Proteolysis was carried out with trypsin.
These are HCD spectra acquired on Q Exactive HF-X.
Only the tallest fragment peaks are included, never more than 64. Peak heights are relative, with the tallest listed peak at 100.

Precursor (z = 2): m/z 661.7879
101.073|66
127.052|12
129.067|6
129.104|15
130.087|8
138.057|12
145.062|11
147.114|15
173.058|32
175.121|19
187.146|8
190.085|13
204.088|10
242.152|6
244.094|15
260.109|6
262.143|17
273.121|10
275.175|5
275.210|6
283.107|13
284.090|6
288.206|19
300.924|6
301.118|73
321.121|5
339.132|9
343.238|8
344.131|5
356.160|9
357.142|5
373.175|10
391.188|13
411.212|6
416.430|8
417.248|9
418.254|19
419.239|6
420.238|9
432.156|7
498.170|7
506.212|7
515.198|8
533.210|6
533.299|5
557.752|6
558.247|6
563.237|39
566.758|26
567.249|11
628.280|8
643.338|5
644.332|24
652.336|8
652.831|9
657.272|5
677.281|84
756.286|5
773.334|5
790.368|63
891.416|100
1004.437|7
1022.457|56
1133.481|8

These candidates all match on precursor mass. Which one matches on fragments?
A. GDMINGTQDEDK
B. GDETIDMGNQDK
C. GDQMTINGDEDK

(C)

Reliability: almost certain, 99%
Peaks accounted for: 101.07 immonium Q; 129.10 y1-H2O; 130.09 y1-NH3; 145.06 a2; 147.11 y1; 173.06 b2; 244.09 int DQ; 260.11 int QM; 262.14 y2; 273.12 a3; 283.11 b3-H2O; 284.09 b3-NH3; 301.12 b3; 373.18 y3-H2O; 391.19 y3; 432.16 b4; 506.21 y4; 515.20 b5-H2O; 533.21 b5; 563.24 y5; 566.76 y10-H2O++; 567.25 y10-NH3++; 628.28 b6-H2O; 677.28 y6; 773.33 y7-NH3; 790.37 y7; 891.42 y8; 1022.46 y9; 1133.48 y10-NH3